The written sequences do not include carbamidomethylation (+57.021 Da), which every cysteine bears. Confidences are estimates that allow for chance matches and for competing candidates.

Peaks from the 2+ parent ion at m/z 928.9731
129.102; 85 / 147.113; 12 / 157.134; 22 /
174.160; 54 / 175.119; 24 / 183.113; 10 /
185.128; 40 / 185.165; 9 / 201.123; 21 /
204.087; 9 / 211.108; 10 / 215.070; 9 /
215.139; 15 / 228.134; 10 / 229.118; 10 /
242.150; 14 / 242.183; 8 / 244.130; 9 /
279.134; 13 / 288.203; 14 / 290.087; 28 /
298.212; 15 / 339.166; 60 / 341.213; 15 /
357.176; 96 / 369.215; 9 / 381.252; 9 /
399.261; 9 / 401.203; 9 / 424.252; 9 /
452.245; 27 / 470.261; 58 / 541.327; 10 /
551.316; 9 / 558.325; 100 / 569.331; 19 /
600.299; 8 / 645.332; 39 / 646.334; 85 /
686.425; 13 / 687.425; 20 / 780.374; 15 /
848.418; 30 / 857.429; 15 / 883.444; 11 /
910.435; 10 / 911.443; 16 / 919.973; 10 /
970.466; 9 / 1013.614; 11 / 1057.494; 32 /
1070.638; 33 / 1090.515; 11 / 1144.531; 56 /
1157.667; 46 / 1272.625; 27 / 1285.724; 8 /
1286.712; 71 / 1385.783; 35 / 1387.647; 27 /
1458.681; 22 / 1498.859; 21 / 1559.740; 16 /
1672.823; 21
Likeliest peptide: AILTADKSSSTAYMELR (0.99)
Formula: C79H133N21O28S | Theoretical neutral mass: 1855.9350 Da | Precursor error: -1.8 ppm | Explained intensity: 30% | Backbone bonds with an ion: 11 of 16 | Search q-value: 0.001 | Stretches of unproven order: A1-I2, T11-E15
Matched peaks: a(2) 157.134, y(1) 175.119, b(2) 185.128, y(2) 288.203, b(3) 298.212, b(4)-H2O 381.252, b(4) 399.261, internal LTAD 401.203, b(13)-H2O²⁺ 646.334, y(14)²⁺ 780.374, y(7) 883.444, precursor-H2O²⁺ 919.973, y(8) 970.466, y(9) 1057.494, y(10) 1144.531, y(11) 1272.625, y(12) 1387.647, y(13) 1458.681, y(14) 1559.740, y(15) 1672.823

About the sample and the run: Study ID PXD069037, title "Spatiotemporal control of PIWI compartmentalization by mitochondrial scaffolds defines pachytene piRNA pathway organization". The sample derives from Mus musculus. Conditions of this sample: material: testis; genotype: wild type; time: adult; extract: immunoprecipitate. Enzyme: trypsin. Recorded on Q Exactive. These are deconvoluted peaks, so an ion of higher charge, the precursor included, can appear at its 1+ m/z.